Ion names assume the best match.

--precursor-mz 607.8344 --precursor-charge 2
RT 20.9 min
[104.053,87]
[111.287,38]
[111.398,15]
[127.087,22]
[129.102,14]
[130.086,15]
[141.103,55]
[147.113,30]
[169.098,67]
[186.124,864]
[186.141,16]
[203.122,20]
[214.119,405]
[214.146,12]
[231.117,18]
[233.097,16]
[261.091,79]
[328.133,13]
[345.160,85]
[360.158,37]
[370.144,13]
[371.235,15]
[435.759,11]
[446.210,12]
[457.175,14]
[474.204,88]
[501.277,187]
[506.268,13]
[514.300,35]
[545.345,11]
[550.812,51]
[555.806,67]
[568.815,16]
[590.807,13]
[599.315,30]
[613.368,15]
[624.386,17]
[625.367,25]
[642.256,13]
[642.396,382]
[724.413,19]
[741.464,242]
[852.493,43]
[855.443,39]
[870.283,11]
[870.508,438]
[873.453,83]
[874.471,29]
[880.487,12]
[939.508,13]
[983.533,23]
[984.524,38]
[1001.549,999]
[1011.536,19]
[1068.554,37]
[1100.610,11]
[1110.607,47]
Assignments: y1 +K 147.113, y4 +RLE 545.345, y5 +P 642.396, y6 +V 741.464, y6(2+) 371.235, y7 +E 870.508, y7(2+) 435.759, y8 +M 1001.549, y8(2+) 501.277, y9 +V 1100.610, y9(2+) 550.812, b2 +NV 214.119, b3 +M 345.160, b4 +E 474.204, b8 939.508, b9 +E 1068.554, y1-H2O 129.102, y1-NH3 130.086, y5-H2O 624.386, y5-NH3 625.367, y7-H2O 852.493, y8-H2O 983.533, y8-NH3 984.524, b3-NH3 328.133, b4-NH3 457.175, a2 186.124, a4 446.210, p-NH3(2+) 599.315, int(VM-CO) 203.122, int(VM) 231.117, int(ME-CO) 233.097, int(ME) 261.091, int(VME) 360.158, imm(M) 104.053
Suggested sequence: NVMEVPRLEK (99%)
Modifications: none
Calculated monoisotopic mass: 1213.6489 Da
Mass error: +4.4 ppm
Matched intensity: 87%
Cleavages seen: 8 of 9
Precursor neutral mass: 1213.654 Da

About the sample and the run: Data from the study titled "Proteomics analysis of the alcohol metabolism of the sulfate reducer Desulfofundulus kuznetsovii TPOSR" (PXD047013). Species sampled: Desulfofundulus sp. TPOSR. The sample: strain: TPOSR (DSM 110707); genome: GCF_011393055.1; material: cells; treatment: lactate (20 mM) as electron donor; time: mid-exponential phase. Protein cleavage by trypsin. Tandem mass spectra were obtained on Orbitrap Exploris 480 by means of HCD fragmentation.